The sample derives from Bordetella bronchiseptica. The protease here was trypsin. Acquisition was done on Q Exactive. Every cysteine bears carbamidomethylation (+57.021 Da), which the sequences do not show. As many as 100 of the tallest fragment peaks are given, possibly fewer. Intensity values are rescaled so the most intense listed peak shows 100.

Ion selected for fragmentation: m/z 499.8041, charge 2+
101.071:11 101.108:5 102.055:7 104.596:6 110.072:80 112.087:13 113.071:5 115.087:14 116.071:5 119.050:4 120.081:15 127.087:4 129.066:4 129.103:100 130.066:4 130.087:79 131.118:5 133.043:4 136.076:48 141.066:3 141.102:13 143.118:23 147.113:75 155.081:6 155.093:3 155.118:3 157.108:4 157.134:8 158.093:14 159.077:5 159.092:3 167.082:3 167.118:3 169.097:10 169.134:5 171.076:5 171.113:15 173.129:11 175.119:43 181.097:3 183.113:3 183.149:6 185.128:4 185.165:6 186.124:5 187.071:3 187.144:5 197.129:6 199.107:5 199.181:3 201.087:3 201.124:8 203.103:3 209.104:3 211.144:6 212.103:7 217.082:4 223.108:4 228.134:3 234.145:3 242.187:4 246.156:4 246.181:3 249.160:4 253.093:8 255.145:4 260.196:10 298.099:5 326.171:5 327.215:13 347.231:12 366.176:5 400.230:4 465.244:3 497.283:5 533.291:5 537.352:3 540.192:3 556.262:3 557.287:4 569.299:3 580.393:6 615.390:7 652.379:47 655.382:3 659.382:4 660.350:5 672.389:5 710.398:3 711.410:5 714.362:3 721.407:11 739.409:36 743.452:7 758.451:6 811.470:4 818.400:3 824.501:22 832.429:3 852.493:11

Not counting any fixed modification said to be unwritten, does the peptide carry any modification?
No, none.

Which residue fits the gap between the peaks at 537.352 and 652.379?
Measured gap 115.027 versus residue mass 115.027: a match to aspartate (D).

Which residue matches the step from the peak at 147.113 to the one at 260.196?
Delta = 113.083; match: leucine or isoleucine (L/I) (residue mass 113.084).

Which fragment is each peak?
m/z 129.103: y1-H2O
m/z 130.087: y1-NH3
m/z 147.113: y1
m/z 652.379: b6
m/z 739.409: b7
m/z 143.118: a2
m/z 824.501: a8
m/z 171.113: b2
m/z 112.087: imm(R-NH3)
m/z 327.215: b3
m/z 347.231: y3
m/z 721.407: b7-H2O
m/z 852.493: b8
m/z 260.196: y2
m/z 711.410: a7
m/z 326.171: internal PLD
m/z 672.389: y6
m/z 101.108: imm(K)
m/z 811.470: y7-NH3
m/z 242.187: y2-H2O
m/z 537.352: b5

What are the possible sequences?
AVRPLDSLK
P(correct): 99%

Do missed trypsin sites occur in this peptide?
Zero missed sites.

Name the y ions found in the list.
y1, y2, y3 and y6.